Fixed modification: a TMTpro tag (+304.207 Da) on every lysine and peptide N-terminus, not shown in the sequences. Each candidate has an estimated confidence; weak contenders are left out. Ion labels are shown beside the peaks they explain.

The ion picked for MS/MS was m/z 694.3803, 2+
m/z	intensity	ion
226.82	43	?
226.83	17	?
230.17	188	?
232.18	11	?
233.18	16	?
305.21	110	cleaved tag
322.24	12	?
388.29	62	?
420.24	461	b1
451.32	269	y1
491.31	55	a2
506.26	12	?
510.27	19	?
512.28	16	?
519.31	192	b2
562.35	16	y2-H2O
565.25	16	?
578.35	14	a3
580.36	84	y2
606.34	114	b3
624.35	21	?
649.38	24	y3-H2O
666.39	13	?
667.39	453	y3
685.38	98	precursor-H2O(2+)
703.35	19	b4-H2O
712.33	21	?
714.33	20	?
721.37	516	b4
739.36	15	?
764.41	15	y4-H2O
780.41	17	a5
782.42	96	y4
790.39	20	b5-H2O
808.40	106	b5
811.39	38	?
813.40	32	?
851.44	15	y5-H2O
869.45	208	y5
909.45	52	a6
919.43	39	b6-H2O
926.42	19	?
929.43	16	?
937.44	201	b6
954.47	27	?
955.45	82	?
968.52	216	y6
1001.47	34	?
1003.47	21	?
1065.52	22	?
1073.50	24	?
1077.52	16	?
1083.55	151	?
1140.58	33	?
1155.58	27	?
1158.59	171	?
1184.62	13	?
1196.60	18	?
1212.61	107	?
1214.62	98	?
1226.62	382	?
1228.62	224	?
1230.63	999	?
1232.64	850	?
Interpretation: DVSDSEK
Probability: 0.99
Modified residues: only the fixed ones; Molecular formula: C46[13C]14H100N10[15N]4O22; Intensity explained: 47%; Backbone bonds with an ion: 6 of 6; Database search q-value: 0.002; Observed mass: 1386.746 Da; Termini: one end was not made by the enzyme

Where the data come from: The protease here was trypsin. Instrument used: Orbitrap Fusion Lumos.